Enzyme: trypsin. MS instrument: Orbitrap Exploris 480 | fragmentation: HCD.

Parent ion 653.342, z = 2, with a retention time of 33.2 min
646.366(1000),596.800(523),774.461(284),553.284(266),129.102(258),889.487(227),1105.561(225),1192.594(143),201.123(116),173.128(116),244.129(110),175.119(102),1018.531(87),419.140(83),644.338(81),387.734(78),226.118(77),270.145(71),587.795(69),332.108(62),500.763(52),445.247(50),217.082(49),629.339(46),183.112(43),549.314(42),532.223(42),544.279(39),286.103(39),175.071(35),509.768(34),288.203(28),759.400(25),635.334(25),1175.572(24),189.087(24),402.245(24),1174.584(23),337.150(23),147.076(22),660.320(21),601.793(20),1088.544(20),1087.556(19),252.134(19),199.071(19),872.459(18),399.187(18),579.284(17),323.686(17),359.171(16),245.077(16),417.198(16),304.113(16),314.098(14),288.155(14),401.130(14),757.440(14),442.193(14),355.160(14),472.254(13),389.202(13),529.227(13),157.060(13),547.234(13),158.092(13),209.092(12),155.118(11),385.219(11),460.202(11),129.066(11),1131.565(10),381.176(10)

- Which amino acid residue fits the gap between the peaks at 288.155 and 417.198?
  The interval measures 129.043 and matches glutamate (E), residue mass 129.043.

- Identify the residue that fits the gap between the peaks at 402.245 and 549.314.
  The gap equals 147.069 and corresponds to phenylalanine (F), which has a residue mass of 147.068.

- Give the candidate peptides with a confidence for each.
  #1 ISSEDKPFNLR (prob. 0.99)

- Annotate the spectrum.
  147.076 -> SS-CO internal; 157.060 -> SS-H2O internal; 158.092 -> y1-NH3; 173.128 -> a2; 175.071 -> SS internal; 175.119 -> y1; 183.112 -> b2-H2O; 189.087 -> SE-CO internal; 199.071 -> SE-H2O internal; 201.123 -> b2; 217.082 -> SE internal; 244.129 -> DK internal; 245.077 -> ED internal; 270.145 -> b3-H2O; 286.103 -> SSE-H2O internal; 288.155 -> b3; 288.203 -> y2; 304.113 -> SSE internal; 314.098 -> SED-H2O internal; 323.686 -> y5++; 332.108 -> SED internal; 359.171 -> PFN internal; 385.219 -> y3-NH3; 387.734 -> y6++; 389.202 -> a4; 399.187 -> b4-H2O; 402.245 -> y3; 417.198 -> b4; 419.140 -> SSED internal; 445.247 -> y7++; 460.202 -> SEDK internal; 472.254 -> PFNL internal; 500.763 -> y8-H2O++; 509.768 -> y8++; 532.223 -> b5; 544.279 -> y9-H2O++; 549.314 -> y4; 553.284 -> y9++; 587.795 -> y10-H2O++; 596.800 -> y10++; 629.339 -> y5-NH3; 644.338 -> precursor-H2O++; 646.366 -> y5; 660.320 -> b6; 757.440 -> y6-NH3; 774.461 -> y6; 872.459 -> y7-NH3; 889.487 -> y7; 1018.531 -> y8; 1087.556 -> y9-H2O; 1088.544 -> y9-NH3; 1105.561 -> y9; 1131.565 -> b10; 1174.584 -> y10-H2O; 1175.572 -> y10-NH3; 1192.594 -> y10

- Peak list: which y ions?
  y1, y2, y3, y4, y5, y6, y7, y8, y9 and y10.

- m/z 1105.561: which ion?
  The ion observed at m/z 1105.561 is y9. It represents the last 9 residues (SEDKPFNLR), charge 1+.

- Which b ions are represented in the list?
  b2, b3, b4, b5, b6 and b10.

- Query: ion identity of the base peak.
  m/z 646.366 represents y5, namely the last 5 residues (PFNLR), charge 1+.